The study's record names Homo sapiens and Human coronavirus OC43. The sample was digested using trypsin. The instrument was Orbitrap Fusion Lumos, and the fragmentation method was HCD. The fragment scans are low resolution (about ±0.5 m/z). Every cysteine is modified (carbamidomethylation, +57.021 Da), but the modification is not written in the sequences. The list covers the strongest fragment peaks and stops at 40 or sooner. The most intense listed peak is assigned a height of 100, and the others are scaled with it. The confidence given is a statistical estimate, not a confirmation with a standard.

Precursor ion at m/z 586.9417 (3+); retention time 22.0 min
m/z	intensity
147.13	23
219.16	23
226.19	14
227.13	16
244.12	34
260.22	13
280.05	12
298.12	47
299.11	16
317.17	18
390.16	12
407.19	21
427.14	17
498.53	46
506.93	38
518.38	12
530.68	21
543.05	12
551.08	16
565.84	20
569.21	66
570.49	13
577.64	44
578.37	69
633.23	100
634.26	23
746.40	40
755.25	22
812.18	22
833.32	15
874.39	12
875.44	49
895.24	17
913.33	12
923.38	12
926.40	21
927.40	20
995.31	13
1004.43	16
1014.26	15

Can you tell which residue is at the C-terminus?
It is lysine (K).

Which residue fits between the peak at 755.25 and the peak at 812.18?
That is a gap of 56.93, so it matches glycine (G) (residue mass 57.02).

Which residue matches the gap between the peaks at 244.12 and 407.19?
Delta = 163.07; match: tyrosine (Y) (residue mass 163.06).

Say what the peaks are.
y1+ = 147.13; y2+ = 244.12; y3+ = 407.19; y5+ = 633.23; y5++ = 317.17; y6+ = 746.40; y7+ = 833.32; y9+ = 1004.43; b2+ = 298.12; b7+ = 755.25; b8+ = 812.18; b9+ = 926.40; b10++ = 506.93; y2-H2O+ = 226.19; y2-NH3+ = 227.13; y3-NH3+ = 390.16; b2-H2O+ = 280.05; b5-H2O+ = 569.21; y5+ isotope = 634.26

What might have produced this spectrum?
HCSTTPAGNSLPEYPK - almost certain

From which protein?
SLIT and NTRK-like protein 5 (SLITRK5, O94991, Homo sapiens), residues 864 to 879.

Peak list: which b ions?
b2, b7, b8, b9 and b10.

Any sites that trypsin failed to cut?
None present.

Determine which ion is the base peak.
m/z 633.23 is labelled y5+, which refers to the last 5 residues (PEYPK), charge 1+.